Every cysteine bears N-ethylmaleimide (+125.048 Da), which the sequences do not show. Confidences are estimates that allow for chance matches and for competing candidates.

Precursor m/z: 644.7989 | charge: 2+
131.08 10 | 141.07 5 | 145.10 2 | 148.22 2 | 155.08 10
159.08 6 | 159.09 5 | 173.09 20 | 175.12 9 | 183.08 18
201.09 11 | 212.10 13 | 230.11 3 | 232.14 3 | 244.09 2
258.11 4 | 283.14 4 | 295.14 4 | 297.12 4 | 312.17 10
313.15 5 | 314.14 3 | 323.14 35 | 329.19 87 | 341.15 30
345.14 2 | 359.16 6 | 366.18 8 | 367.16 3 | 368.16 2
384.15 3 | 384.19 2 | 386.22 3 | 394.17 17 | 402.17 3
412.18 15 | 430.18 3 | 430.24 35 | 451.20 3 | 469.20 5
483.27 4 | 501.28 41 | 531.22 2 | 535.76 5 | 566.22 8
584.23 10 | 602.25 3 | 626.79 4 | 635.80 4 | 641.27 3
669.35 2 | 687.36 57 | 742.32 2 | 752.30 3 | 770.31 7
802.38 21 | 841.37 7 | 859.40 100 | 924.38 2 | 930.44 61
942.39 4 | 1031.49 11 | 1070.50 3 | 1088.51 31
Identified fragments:
175.12: y1
232.14: y2
329.19: y3
430.24: y4
501.28: y5
687.36: y6
802.38: y7
859.40: y8
930.44: y9
1031.49: y10
1088.51: y11
201.09: b2
258.11: b3
359.16: b4
312.17: y3-NH3
483.27: y5-H2O
669.35: y6-H2O
1070.50: y11-H2O
535.76: y11-H2O²⁺
183.08: b2-H2O
341.15: b4-H2O
412.18: b5-H2O
469.20: b6-H2O
584.23: b7-H2O
770.31: b8-H2O
942.39: b10-H2O
173.09: a2
230.11: a3
635.80: p-H2O²⁺
131.08: internal GT-CO
141.07: internal GT-H2O
155.08: internal PG
159.08: internal GT
244.09: internal AGD
345.14: internal TAGD
159.09: W immonium
Putative peptide: EAGTAGDWATPGR
Posterior probability: 99%
PTMs: none
Monoisotopic mass: 1287.5844 Da
Precursor mass error: -0.9 ppm
Share of listed intensity explained: 81%
Cleavages seen: 11 of 12
Source protein: Man1-Src1p-C-terminal domain-domain containing protein (FGENESH: predicted gene_7.45, A0A0K3CDL7)
Protein's organism: Rhodotorula toruloides

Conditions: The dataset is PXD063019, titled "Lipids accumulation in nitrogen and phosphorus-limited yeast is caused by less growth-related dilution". The study covers Yarrowia lipolytica and Rhodotorula toruloides. Proteins were cut into peptides with trypsin. The spectra were recorded with HCD fragmentation.